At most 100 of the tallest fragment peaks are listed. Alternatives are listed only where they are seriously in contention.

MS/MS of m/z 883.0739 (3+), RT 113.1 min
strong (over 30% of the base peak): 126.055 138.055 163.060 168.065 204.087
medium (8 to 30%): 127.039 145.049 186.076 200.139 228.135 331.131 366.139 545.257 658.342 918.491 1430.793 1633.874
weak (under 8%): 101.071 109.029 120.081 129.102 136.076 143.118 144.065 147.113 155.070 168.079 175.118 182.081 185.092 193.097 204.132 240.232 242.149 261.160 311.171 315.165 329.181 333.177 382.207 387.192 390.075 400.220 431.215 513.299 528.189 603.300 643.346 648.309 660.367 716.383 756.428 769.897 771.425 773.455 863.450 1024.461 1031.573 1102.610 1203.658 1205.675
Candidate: N(+1216.42)ITAIFILPDEGK
Certainty: 90%
Chemical formula: C112H183N17O55
Precursor mass error: -1.8 ppm
Share of listed intensity explained: 67%
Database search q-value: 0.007
Protein: Serpin A12 (SERPINA12, Q8IW75)
Taxon: Homo sapiens
Matched peaks: 120.081 [imm F]; 129.102 [y_1-H2O]; 138.055 [oxonium HexNAc fragment]; 144.065 [oxonium HexNAc fragment]; 147.113 [y_1]; 168.065 [oxonium HexNAc-2H2O]; 186.076 [oxonium HexNAc-H2O]; 200.139 [a_2]; 204.087 [oxonium HexNAc]; 204.132 [y_2]; 228.135 [b_2]; 261.160 [internal IF]; 311.171 [b_3-H2O]; 315.165 [y_3-H2O]; 329.181 [b_3]; 333.177 [y_3]; 366.139 [oxonium HexHexNAc]; 382.207 [b_4-H2O]; 400.220 [b_4]; 513.299 [b_5]; 528.189 [oxonium Hex2HexNAc]; 545.257 [y_5]; 643.346 [b_6-NH3]; 658.342 [y_6]; 660.367 [b_6]; 756.428 [b_7-NH3]; 771.425 [y_7]; 773.455 [b_7]; 918.491 [y_8]; 1031.573 [y_9]; 1102.610 [y_10]; 1203.658 [y_11]; 1430.793 [Y0]; 1633.874 [Y1]

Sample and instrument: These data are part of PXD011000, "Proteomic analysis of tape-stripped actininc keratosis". The sample material stems from Homo sapiens. Sample details: material: skin stratum corneum (tape strip); clinical group: actinic keratosis lesion. Proteolysis was carried out with trypsin. Spectra were recorded on Q Exactive using HCD fragmentation.